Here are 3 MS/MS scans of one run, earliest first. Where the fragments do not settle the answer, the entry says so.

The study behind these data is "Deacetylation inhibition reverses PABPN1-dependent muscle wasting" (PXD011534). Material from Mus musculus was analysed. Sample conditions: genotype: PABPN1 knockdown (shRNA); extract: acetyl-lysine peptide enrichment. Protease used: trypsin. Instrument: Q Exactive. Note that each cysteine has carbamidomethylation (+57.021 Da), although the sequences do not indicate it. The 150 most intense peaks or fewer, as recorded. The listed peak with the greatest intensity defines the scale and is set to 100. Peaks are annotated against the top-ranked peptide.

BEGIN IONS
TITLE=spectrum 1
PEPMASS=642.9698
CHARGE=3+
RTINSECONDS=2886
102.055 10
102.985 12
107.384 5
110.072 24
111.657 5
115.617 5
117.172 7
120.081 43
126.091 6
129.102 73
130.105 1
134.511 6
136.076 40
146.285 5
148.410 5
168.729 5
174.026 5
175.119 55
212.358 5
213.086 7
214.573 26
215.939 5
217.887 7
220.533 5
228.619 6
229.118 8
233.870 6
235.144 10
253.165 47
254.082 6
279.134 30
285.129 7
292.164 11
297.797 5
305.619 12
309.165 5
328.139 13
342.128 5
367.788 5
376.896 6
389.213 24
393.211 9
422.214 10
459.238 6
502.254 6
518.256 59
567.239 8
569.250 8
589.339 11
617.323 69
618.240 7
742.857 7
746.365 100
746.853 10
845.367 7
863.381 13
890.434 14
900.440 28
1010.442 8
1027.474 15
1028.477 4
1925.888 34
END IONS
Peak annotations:
y1: 175.12
y3: 389.21
y4: 518.26
y5: 617.32
y5(2+): 309.17
y6: 746.37
b2: 292.16
b3: 393.21
b7: 863.38
b8: 1010.44
b7-18: 845.37
int. PD: 213.09
int. EV: 229.12
int. PDE: 342.13
int. PDEEF: 618.24
imm. E: 102.06
imm. F: 120.08
imm. K(ac)-17: 126.09
imm. Y: 136.08
Sequences that fit:
1. YKTPDEEFK(ac)EVEVDR at M+1 [90%]
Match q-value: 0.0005

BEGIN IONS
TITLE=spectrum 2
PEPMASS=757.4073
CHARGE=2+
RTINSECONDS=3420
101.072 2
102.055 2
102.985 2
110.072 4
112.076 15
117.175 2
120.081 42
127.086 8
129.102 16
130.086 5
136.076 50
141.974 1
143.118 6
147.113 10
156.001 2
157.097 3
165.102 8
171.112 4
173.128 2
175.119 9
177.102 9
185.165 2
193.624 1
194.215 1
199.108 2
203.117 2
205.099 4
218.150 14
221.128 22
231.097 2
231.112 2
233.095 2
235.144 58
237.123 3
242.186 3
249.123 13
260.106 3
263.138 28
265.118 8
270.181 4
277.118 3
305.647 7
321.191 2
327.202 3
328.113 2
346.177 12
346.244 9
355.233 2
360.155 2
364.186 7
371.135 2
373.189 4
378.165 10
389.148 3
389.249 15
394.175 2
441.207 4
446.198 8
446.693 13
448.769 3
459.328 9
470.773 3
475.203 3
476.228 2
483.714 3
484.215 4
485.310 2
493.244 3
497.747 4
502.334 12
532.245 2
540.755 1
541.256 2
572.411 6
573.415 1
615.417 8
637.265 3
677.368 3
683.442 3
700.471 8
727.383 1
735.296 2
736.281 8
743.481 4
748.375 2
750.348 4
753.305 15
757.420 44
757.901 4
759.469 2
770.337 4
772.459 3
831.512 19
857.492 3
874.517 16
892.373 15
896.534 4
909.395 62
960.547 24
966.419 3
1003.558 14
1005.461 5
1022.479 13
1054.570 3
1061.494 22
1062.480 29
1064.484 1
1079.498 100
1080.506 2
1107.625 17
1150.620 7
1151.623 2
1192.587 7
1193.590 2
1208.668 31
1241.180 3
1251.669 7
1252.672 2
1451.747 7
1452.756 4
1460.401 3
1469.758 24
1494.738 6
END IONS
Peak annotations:
y1: 147.11
y2: 218.15
y3: 389.25
y4: 502.33
y5: 615.42
y6: 743.48
y7: 874.52
y8: 1003.56
y9: 1150.62
y10: 1251.67
b2: 263.14
b3: 364.19
y1-18: 129.10
y1-17: 130.09
y4-17: 485.31
y7-17: 857.49
b3-18: 346.18
b4-18: 493.24
a2: 235.14
int. QII: 355.23
int. TFE-18: 360.16
int. EMQ-18: 371.14
int. MQI: 373.19
int. TFE: 378.17
int. EMQ: 389.15
imm. Q: 101.07
imm. E: 102.06
imm. F: 120.08
imm. Y: 136.08
y9 M+1: 1151.62
y10 M+1: 1252.67
Sequences that fit:
1. VYTFEMQIIK(carb)AK [90%]
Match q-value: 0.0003

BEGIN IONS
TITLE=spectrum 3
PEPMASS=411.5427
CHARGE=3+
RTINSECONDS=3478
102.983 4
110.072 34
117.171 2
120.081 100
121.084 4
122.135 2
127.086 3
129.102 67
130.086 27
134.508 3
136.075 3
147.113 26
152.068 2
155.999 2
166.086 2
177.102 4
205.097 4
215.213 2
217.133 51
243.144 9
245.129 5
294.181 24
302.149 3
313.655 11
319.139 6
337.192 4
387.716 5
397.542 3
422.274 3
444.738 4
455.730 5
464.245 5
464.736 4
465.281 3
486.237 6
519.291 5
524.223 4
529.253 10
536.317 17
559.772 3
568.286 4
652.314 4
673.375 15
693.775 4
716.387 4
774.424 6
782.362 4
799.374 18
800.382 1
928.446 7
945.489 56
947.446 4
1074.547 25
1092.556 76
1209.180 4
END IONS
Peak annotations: no ion series assigned
Sequences that fit: unassigned